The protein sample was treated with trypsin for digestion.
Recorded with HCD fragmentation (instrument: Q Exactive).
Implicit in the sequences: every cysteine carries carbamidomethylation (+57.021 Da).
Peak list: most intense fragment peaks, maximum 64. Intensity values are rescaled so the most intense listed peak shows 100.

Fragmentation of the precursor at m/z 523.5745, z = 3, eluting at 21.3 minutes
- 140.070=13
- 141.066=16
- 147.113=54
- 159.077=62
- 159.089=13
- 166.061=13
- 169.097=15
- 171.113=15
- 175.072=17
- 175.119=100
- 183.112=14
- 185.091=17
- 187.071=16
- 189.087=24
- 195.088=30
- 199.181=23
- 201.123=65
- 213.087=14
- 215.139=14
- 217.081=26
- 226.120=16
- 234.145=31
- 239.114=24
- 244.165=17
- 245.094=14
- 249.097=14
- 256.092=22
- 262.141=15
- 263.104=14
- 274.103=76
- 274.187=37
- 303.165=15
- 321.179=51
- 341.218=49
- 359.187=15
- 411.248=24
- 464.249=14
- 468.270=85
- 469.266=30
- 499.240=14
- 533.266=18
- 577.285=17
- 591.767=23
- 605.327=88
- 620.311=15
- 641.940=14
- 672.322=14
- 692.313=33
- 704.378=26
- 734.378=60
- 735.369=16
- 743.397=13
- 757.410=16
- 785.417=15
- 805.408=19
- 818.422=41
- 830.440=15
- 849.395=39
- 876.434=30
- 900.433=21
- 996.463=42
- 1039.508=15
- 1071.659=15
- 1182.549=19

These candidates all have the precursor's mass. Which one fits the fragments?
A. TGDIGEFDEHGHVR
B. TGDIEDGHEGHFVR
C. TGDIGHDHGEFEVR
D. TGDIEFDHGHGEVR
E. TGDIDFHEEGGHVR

It's A: TGDIGEFDEHGHVR.

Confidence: very high
Ions assigned:
ion	m/z
b(2)-H2O	141.066
b(2)	159.077
internal-IG	171.113
y(1)	175.119
internal-GE	187.071
internal-HG	195.088
b(3)-H2O	256.092
internal-FD	263.104
b(3)	274.103
y(2)	274.187
y(5)²⁺	303.165
y(3)	411.248
y(4)	468.270
y(10)²⁺	591.767
y(5)	605.327
y(6)	734.378
y(7)	849.395
y(8)	996.463